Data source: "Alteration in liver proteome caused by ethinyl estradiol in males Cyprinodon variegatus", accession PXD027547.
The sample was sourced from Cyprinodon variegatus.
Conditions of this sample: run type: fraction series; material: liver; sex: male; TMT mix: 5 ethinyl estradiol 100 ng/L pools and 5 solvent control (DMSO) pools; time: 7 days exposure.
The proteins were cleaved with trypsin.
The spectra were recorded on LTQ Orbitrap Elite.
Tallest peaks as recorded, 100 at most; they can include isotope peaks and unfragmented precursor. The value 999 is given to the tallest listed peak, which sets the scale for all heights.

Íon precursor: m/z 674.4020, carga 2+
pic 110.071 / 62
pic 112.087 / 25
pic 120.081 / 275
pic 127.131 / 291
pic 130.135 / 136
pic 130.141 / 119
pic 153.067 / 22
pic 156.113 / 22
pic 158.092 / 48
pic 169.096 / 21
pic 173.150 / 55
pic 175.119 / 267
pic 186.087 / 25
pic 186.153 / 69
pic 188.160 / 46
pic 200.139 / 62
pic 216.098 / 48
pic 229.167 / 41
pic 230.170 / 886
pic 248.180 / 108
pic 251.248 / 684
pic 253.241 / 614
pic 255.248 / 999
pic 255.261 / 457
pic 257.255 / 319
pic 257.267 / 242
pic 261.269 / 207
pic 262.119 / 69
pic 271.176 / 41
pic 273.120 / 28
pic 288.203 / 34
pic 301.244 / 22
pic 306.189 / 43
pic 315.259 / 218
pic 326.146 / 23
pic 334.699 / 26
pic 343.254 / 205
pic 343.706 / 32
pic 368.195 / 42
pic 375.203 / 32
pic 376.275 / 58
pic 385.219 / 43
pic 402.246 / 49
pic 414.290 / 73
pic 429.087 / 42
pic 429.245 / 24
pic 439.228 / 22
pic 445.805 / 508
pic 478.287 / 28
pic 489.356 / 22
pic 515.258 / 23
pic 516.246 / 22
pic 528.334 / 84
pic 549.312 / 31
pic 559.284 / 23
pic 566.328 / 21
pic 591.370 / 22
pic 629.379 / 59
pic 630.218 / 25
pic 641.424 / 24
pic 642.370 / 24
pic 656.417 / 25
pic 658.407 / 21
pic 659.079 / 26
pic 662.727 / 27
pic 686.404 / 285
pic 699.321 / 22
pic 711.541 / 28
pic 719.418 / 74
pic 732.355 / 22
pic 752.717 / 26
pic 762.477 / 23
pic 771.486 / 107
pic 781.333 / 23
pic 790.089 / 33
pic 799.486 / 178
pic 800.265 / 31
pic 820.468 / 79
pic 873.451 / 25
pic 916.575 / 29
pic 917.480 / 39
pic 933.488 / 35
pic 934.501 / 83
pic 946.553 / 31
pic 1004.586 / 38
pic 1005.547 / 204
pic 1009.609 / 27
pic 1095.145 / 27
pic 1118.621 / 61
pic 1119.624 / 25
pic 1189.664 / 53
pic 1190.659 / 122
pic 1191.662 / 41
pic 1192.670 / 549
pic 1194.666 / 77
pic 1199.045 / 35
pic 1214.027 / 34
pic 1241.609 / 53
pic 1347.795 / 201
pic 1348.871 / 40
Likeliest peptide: [TMT6plex]-LANTGLFNLR (prob. 0.99)
Formula: C58[13C]4H103N16[15N]O16
Mass error: +1.6 ppm
Bonds covered: 9 of 9
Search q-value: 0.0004
Source protein: Thimet oligopeptidase (A0A3Q2CY70)
Protein positions: 540-549
Taxon: Cyprinodon variegatus
Peak identities: Imm-R-NH3 (112.087), Imm-F (120.081), reporter (127.131), reporter (130.135), reporter (130.141), y1-NH3 (158.092), y1 (175.119), intact tag (230.170), y2-NH3 (271.176), internal NTG (273.120), y2 (288.203), a1 (315.259), b1 (343.254), internal LFN (375.203), y3-NH3 (385.219), y3 (402.246), b2 (414.290), b3 (528.334), y4 (549.312), b4 (629.379), a5 (658.407), b5 (686.404), y6 (719.418), b6 (799.486), y7 (820.468), y8-NH3 (917.480), y8 (934.501), b7 (946.553), y9 (1005.547), precursor (1347.795)